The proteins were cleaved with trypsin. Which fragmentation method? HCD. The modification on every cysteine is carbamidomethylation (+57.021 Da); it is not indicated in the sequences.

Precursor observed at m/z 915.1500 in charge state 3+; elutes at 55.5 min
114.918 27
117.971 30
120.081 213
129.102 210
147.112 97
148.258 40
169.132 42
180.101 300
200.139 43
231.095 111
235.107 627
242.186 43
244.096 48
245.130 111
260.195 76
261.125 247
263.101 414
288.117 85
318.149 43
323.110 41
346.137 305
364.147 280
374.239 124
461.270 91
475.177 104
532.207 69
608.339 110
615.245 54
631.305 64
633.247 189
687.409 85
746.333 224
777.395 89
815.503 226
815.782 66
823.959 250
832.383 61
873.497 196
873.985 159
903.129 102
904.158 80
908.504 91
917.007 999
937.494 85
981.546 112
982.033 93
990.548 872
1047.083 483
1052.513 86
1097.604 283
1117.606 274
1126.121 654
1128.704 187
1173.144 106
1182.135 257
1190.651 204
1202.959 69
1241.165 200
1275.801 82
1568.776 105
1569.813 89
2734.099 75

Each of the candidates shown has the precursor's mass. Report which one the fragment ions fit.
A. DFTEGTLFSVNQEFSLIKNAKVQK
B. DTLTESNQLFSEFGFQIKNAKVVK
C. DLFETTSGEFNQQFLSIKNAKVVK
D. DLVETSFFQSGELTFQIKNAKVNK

A, sequence DFTEGTLFSVNQEFSLIKNAKVQK.

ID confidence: confident
Ion assignments: 917.007 = y16^2 | 990.548 = y17^2 | 1126.121 = y20^2 | 235.107 = a2 | 1047.083 = y18^2 | 263.101 = b2 | 346.137 = b3-H2O | 1097.604 = y19^2 | 364.147 = b3 | 1117.606 = y20-NH3^2 | 1182.135 = y21-NH3^2 | 823.959 = y14^2 | 815.503 = y7 | 746.333 = b7-H2O | 120.081 = imm(F) | 129.102 = y1-H2O | 1190.651 = y21^2 | 1241.165 = y22^2 | 873.497 = y15^2 | 633.247 = b6-H2O | 1128.704 = y10 | 374.239 = y3 | 981.546 = y17-H2O^2 | 231.095 = int(TE) | 475.177 = b4-H2O | 147.112 = y1 | 982.033 = y17-NH3^2 | 908.504 = y16-NH3^2 | 687.409 = y6 | 288.117 = int(TEG) | 532.207 = b5-H2O | 242.186 = int(IK) | 200.139 = int(AK)